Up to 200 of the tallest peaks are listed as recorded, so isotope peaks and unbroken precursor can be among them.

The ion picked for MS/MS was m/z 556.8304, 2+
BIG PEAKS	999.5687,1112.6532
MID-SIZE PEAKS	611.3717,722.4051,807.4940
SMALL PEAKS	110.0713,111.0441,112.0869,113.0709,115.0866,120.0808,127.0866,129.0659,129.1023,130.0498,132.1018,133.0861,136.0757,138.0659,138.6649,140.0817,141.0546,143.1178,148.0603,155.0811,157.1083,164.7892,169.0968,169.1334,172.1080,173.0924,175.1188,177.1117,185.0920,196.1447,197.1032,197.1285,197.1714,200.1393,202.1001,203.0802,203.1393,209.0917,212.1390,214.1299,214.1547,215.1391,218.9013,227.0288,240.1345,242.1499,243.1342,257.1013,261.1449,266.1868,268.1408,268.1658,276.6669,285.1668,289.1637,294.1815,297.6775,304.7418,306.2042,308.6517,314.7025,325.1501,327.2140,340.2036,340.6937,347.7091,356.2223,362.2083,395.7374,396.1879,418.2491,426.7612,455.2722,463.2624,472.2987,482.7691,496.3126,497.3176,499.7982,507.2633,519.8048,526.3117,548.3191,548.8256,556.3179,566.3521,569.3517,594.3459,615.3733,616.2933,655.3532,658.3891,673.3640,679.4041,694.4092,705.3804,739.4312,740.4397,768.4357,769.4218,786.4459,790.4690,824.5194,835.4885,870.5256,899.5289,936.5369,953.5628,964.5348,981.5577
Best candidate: GRIQRQLEI
Estimated confidence: 99%
Runners-up: n/a
Formula: C47H85N17O14; Theoretical neutral mass: 1111.6462 Da; Share of listed intensity explained: 55%; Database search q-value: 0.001; Order not shown by the fragments: G1-R2
Peak identities: immonium R-NH3 = 112.0869; y1 = 132.1018; b2-NH3 = 197.1032; b2 = 214.1299; y2-H2O = 243.1342; y2 = 261.1449; b5-NH3²⁺ = 297.6775; b3 = 327.2140; b7-NH3²⁺ = 418.2491; b7²⁺ = 426.7612; b4 = 455.2722; b8-NH3²⁺ = 482.7691; y8-NH3²⁺ = 519.8048; int IQRQ = 526.3117; precursor-NH3²⁺ = 548.3191; b5-NH3 = 594.3459; b5 = 611.3717; y5 = 658.3891; b6-NH3 = 722.4051; b6 = 739.4312; b6 13C = 740.4397; y6-H2O = 768.4357; y6-NH3 = 769.4218; y6 = 786.4459; b7-NH3 = 835.4885; y7 = 899.5289; a8 = 953.5628; b8-NH3 = 964.5348; b8 = 981.5577; precursor = 1112.6532

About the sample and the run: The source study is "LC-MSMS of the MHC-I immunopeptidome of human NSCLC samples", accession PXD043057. Sample origin: Homo sapiens. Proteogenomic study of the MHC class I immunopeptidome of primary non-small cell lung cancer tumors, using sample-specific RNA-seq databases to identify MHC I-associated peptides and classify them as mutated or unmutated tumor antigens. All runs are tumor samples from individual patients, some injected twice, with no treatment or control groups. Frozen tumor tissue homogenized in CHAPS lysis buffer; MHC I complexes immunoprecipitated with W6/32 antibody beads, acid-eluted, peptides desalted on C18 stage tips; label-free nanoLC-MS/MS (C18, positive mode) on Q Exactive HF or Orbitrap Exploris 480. Which protease was used? None; the peptides were measured undigested.